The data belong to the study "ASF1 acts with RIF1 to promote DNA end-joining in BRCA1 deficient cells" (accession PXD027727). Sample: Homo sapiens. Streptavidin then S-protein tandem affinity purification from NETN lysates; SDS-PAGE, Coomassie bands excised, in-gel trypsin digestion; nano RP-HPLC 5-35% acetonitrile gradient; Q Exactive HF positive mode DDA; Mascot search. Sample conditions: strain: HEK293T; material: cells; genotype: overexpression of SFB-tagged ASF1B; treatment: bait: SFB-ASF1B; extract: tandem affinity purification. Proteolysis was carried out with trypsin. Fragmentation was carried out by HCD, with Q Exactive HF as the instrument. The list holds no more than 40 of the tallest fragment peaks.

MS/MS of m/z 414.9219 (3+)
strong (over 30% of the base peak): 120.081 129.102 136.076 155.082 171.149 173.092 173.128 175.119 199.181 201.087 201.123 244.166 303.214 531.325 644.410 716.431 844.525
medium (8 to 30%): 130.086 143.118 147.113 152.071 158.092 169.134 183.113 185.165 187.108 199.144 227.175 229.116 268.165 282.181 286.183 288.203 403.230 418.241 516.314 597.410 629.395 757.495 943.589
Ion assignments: {"y1-H2O": 129.102, "y1-NH3": 130.086, "y1": 147.113, "a2": 173.092, "b2": 201.087, "y2": 303.214, "y3": 418.241, "y4": 531.325, "y5": 644.410, "y6": 757.495, "y7": 844.525, "y8": 943.589}
Putative peptide: AEVVSLLLDRK
Reliability: high
Modified residues: none; Formula: C55H99N15O17; Calculated monoisotopic mass: 1241.7343 Da; Precursor mass error: +7.7 ppm; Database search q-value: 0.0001; Protein match: Ankyrin repeat and KH domain-containing protein 1 (ANKHD1, Q8IWZ3); Residues: 1237-1247; Species: Homo sapiens